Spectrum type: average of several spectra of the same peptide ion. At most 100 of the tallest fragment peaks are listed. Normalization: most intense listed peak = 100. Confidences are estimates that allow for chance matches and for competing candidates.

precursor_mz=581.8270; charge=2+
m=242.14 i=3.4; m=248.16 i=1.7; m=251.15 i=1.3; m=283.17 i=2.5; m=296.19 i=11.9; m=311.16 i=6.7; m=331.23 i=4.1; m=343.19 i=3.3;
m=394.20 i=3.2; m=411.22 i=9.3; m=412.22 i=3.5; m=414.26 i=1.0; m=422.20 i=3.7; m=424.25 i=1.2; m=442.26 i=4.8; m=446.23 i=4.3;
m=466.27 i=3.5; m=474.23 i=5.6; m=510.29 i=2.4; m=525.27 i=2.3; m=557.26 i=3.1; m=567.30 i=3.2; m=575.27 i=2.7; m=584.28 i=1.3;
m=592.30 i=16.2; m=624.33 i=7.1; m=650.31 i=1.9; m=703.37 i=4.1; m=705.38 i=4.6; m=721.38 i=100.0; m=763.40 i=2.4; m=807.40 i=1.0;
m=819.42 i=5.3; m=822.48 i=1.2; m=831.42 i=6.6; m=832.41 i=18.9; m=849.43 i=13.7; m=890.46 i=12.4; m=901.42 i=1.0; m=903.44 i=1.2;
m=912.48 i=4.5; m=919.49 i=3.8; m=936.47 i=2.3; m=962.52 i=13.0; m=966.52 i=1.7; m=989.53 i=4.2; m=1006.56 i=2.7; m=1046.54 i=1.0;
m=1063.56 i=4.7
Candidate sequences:
* VTLQPGGVYTK, 99%
Formula: C53H87N13O16 | Calculated mass: 1161.6394 Da | Intensity explained: 71% | Order taken from the database: T10-K11
Fragment annotation: 721.38 y7 | 832.41 y8-NH3 | 849.43 y8 | 962.52 y9 | 296.19 b3-H2O | 411.22 y3 | 624.33 y6 | 311.16 int. PGGV | 831.42 y8-H2O | 474.23 int. PGGVY | 442.26 b4 | 1063.56 y10 | 703.37 y7-H2O | 412.22 y3 M+1 | 242.14 int. LQ | 343.19 int. TLQ | 567.30 y5 | 575.27 int. PGGVYT | 510.29 y4 | 248.16 y2 | 424.25 b4-H2O | 1046.54 y10-NH3 | 414.26 a4

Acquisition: The analysed material came from Zea mays. The fragments were produced by CID.